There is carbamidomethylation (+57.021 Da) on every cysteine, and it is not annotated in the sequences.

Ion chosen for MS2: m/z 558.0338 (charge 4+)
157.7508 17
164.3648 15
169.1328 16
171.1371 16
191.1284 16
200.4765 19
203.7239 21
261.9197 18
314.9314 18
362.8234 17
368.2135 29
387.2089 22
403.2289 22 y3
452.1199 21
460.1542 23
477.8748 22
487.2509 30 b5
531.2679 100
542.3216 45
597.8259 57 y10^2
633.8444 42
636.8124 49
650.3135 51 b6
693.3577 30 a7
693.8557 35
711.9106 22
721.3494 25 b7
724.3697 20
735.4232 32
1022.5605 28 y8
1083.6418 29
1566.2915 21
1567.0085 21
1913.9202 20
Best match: KAAESYADQATATYNKLVER
Probability correct: 0.90
Next best: none
Calculated mass: 2228.1073 Da
Share of listed intensity explained: 25%
Cleavages seen: 6 of 19
Source protein: HBHA-like protein (MSMEG_0919, Q3I5Q7)
Location: 93-112
Species: Mycolicibacterium smegmatis

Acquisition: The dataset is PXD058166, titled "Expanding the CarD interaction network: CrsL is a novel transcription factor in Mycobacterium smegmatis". Source organism: Mycolicibacterium smegmatis. Sample details: material: cells; genotype: ApeB-FLAG; treatment: anhydrotetracycline induction; dose: 10 ng/mL anhydrotetracycline; time: stationary phase (24 h); medium: Middlebrook 7H9 with 0.2% glycerol and 0.05% Tween 80; extract: anti-FLAG immunoprecipitation eluate. Cleaved with trypsin. Instrument = Orbitrap Fusion Lumos; fragmentation = HCD.